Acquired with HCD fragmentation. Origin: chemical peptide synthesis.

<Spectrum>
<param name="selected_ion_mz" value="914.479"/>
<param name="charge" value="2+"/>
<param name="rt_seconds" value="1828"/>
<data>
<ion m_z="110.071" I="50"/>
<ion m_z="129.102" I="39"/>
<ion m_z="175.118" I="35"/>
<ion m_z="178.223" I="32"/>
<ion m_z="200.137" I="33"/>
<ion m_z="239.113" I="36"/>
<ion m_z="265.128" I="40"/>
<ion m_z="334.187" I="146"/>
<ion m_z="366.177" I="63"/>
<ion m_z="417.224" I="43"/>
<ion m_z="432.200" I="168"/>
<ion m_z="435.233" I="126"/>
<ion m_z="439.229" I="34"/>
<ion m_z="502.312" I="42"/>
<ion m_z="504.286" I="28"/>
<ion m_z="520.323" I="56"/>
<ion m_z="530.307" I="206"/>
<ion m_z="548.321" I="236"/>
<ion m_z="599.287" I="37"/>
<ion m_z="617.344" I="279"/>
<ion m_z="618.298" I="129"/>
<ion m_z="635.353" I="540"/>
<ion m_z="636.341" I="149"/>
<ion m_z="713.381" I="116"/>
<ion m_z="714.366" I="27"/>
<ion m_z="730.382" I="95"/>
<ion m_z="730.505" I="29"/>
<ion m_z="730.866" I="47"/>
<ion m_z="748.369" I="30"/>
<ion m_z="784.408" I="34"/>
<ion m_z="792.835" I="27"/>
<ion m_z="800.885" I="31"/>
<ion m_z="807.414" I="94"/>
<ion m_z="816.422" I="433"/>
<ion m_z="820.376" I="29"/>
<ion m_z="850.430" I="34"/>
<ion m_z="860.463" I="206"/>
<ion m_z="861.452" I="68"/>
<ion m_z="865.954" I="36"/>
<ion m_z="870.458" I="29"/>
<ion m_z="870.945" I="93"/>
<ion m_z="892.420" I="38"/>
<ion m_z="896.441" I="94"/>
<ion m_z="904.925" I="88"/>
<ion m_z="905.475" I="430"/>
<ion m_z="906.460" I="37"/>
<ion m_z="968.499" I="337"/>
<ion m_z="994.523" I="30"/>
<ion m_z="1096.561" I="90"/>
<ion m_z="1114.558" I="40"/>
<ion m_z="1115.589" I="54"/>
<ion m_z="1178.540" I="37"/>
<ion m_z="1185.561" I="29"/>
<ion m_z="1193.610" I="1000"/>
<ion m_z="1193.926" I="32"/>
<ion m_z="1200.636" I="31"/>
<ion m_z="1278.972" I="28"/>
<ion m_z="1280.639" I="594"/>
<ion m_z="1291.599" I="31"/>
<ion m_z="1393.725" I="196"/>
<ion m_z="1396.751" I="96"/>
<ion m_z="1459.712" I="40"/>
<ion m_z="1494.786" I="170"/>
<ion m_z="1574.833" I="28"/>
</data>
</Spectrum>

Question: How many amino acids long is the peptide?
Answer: A total of 18 residues.

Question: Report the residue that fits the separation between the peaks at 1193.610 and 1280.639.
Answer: A gap of 87.029 fits serine (S), residue mass 87.032.

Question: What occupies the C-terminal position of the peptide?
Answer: R = arginine.

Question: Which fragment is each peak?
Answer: imm(H) 110.071, y1 175.118, internal HT 239.113, b3 334.187, b4-H2O 417.224, y3 432.200, b4 435.233, internal HTLS 439.229, a5 520.323, b5-H2O 530.307, b5 548.321, y5-NH3 599.287, b6-H2O 617.344, b6 635.353, y6 713.381, y7 784.408, y16-H2O^2+ 807.414, y16^2+ 816.422, b9 860.463, y17^2+ 865.954, parent-H2O^2+ 905.475, y9 968.499, y11 1096.561, b12 1115.589, y12 1193.610, y13 1280.639, y14 1393.725, b15 1396.751, y15 1494.786

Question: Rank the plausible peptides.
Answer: PVHTLSPGAPSAPALPC(+57.02)R
Match confidence: 99%

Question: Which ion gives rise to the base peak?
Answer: m/z 1193.610 is assigned as y12, that is, the last 12 residues (PGAPSAPALPCR), charge 1+.

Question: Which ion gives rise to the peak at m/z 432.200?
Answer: m/z 432.200 = y3; the last 3 residues (PCR), charge 1+.